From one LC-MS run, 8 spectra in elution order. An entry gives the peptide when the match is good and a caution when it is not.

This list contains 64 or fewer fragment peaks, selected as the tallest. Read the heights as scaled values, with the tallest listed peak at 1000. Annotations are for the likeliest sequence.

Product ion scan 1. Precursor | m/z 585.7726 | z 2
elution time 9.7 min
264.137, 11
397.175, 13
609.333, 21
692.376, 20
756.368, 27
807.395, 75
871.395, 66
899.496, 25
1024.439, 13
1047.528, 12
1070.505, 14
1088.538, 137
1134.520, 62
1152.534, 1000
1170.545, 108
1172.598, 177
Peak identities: no assignments
Possible sequences: no peptide assigned

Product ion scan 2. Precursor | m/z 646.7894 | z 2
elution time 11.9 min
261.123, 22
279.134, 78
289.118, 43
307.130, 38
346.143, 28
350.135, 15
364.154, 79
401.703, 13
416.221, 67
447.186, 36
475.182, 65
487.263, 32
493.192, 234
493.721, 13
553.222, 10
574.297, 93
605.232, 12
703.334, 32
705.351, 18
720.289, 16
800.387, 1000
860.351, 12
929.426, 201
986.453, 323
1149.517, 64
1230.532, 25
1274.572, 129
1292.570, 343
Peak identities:
m/z 279.134: a2
m/z 289.118: b2-H2O
m/z 307.130: b2
m/z 346.143: b3-H2O
m/z 350.135: int(YGE)
m/z 364.154: b3
m/z 416.221: y4
m/z 447.186: int(YGEP)
m/z 475.182: b4-H2O
m/z 487.263: y5
m/z 493.192: b4
m/z 493.721: y10(2+)
m/z 574.297: y6
m/z 703.334: y7
m/z 800.387: y8
m/z 929.426: y9
m/z 986.453: y10
m/z 1149.517: y11
m/z 1292.570: precursor
Possible sequences:
#1 (+42.01)-TYGEPESAGPSR (0.85)
Monoisotopic mass: 1291.5681 Da
Intensity explained: 92%
Species: Homo sapiens
Order not shown by the fragments: G9-R12

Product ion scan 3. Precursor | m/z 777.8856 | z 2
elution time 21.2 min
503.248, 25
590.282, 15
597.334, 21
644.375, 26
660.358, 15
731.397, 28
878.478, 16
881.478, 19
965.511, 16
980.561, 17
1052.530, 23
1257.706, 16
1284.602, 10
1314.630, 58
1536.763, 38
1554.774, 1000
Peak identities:
m/z 503.248: b4
m/z 590.282: b5
m/z 644.375: y6
m/z 731.397: y7
m/z 878.478: y8
m/z 965.511: y9
m/z 1052.530: y10
m/z 1314.630: y12
m/z 1554.774: precursor
Possible sequences:
#1 (+26.02)-LTFDSSFSPNTGKK (0.40)

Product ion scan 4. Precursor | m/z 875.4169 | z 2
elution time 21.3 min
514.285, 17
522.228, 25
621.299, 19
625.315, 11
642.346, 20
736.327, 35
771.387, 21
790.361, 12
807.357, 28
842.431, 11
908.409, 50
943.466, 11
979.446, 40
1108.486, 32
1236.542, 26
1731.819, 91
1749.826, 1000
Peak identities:
m/z 514.285: b5
m/z 522.228: y3
m/z 621.299: y4
m/z 625.315: b6-NH3
m/z 642.346: b6
m/z 736.327: y5
m/z 771.387: b7
m/z 790.361: y13(2+)
m/z 807.357: y6
m/z 842.431: b8
m/z 908.409: y7
m/z 943.466: b9
m/z 979.446: y8
m/z 1108.486: y9
m/z 1236.542: y10
m/z 1749.826: precursor
Possible sequences:
#1 LGTLEQEATADVEW(+31.99)R (0.85)
Monoisotopic mass: 1748.8217 Da
Intensity explained: 94%
Species: Homo sapiens
Order not shown by the fragments: L1-G2, T3-E5, E13-R15

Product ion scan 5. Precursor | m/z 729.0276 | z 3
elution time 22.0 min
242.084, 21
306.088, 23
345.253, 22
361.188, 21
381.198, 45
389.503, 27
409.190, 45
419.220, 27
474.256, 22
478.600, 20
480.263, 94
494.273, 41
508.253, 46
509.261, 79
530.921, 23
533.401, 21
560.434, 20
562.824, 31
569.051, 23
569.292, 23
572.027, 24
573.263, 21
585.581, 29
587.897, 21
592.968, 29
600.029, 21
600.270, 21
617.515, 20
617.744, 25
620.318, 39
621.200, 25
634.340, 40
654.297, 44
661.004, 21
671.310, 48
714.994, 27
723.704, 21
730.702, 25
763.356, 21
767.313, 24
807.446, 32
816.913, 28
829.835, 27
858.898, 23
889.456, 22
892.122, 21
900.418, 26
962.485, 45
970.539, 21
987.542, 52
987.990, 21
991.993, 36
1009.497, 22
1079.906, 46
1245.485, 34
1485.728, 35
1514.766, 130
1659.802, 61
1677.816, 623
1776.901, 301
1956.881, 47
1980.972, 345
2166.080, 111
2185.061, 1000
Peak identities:
m/z 345.253: y3
m/z 409.190: b4
m/z 494.273: y10(2+)
m/z 508.253: b5
m/z 620.318: y12(2+)
m/z 671.310: b6
m/z 962.485: y17(2+)
m/z 970.539: y10-NH3
m/z 987.542: y10
m/z 1514.766: y14
m/z 1659.802: y15-H2O
m/z 1677.816: y15
m/z 1776.901: y16
m/z 1980.972: y18
m/z 2185.061: precursor
Possible sequences:
#1 GFGFVYFQN(+0.98)HDAADKAAVVK (0.85)
Monoisotopic mass: 2184.0640 Da
Intensity explained: 65%
Species: Homo sapiens
Order not shown by the fragments: G1-F2, F7-Q8, N9-H10, D11-A17, V18-K20

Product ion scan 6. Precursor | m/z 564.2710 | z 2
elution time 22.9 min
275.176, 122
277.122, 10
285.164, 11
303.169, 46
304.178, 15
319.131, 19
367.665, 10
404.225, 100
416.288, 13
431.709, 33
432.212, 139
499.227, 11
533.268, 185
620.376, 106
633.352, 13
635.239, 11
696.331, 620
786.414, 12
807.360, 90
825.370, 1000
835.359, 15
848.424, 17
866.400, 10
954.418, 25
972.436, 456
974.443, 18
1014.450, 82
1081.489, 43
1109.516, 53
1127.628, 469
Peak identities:
m/z 275.176: a2
m/z 303.169: b2
m/z 404.225: y3
m/z 432.212: b3
m/z 533.268: y4
m/z 696.331: y5
m/z 807.360: b6-H2O
m/z 825.370: b6
m/z 972.436: y7
Possible sequences:
#1 (+42.01)-IFEYETQR (0.85)
Monoisotopic mass: 1126.5295 Da
Intensity explained: 73%
Species: Homo sapiens
Order not shown by the fragments: Q7-R8

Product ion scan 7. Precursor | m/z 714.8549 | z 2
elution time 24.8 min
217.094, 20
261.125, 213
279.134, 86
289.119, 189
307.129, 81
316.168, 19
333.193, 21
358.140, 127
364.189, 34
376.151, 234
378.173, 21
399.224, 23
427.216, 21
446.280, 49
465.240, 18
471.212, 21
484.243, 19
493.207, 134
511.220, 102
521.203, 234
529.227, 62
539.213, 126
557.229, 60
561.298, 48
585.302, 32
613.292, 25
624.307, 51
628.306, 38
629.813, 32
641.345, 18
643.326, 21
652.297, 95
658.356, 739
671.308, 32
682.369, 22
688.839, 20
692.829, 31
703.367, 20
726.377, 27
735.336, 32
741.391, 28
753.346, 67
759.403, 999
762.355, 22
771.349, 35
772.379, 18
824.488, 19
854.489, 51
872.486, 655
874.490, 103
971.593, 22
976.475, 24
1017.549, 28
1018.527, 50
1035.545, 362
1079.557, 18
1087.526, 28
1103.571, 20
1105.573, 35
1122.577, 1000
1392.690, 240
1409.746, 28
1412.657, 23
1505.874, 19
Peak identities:
m/z 279.134: a2
m/z 289.119: b2-H2O
m/z 307.129: b2
m/z 316.168: y2-NH3
m/z 333.193: y2
m/z 364.189: int(SYL)
m/z 376.151: b3-H2O
m/z 427.216: int(LTPD)
m/z 446.280: y3
m/z 529.227: a4
m/z 539.213: b4-H2O
m/z 557.229: b4
m/z 561.298: y4
m/z 643.326: y10(2+)
m/z 652.297: b5-H2O
m/z 658.356: y5
m/z 741.391: y6-H2O
m/z 753.346: b6-H2O
m/z 759.403: y6
m/z 771.349: b6
m/z 854.489: y7-H2O
m/z 872.486: y7
m/z 1017.549: y8-H2O
m/z 1018.527: y8-NH3
m/z 1035.545: y8
m/z 1105.573: y9-NH3
m/z 1122.577: y9
Possible sequences:
#1 (+42.01)-TYSYLTPDLWK (0.85)
Monoisotopic mass: 1427.6973 Da
Intensity explained: 73%
Order not shown by the fragments: W10-K11

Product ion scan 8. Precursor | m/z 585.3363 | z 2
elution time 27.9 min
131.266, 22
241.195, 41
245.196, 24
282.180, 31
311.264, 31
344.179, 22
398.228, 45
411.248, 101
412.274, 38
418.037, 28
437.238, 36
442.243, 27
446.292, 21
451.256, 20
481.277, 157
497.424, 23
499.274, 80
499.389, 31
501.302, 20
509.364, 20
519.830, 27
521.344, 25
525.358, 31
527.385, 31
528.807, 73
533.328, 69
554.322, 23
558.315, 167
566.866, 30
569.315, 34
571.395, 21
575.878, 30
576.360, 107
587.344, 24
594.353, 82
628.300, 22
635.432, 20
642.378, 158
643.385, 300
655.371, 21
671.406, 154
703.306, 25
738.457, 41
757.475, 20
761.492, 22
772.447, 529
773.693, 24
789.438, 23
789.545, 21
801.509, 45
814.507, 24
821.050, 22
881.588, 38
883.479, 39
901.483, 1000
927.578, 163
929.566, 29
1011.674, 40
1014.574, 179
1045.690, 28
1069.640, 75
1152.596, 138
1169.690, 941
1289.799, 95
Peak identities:
m/z 241.195: a2
m/z 344.179: int(LET)
m/z 398.228: b3
m/z 411.248: y3
m/z 442.243: y7-H2O(2+)
m/z 451.256: y7(2+)
m/z 499.274: b4
m/z 558.315: y4
m/z 594.353: b5-H2O
m/z 671.406: y5
m/z 772.447: y6
m/z 883.479: y7-H2O
m/z 901.483: y7
m/z 1014.574: y8
Possible sequences:
#1 (+42.01)-LLETLFVHR (0.90)
Monoisotopic mass: 1168.6604 Da
Intensity explained: 43%
Species: Homo sapiens
Order not shown by the fragments: V7-R9

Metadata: Species listed for the study: Caenorhabditis elegans and Homo sapiens. The study characterises CARNMT1 as a protein histidine methyltransferase and identifies its cellular substrates. Extracts, subcellular fractions and GFP-Trap purified RNF113A-GFP from wild-type and CARNMT1 knockout HEK293-derived Flp-In T-REx cells were analysed by protein mass spectrometry to find histidine methylation present in wild type but missing in knockout cells. Acetone-precipitated or gel-excised proteins, reduced/alkylated, trypsin or Lys-C digested, ZipTip C18 cleanup; nanoElute C18 Aurora column, 30 min gradient, timsTOF Pro DDA top 10. Recorded for this sample: strain: Flp-In T-REx 293 (HEK293-derived). enzyme=trypsin. Instrument for these spectra: timsTOF Pro.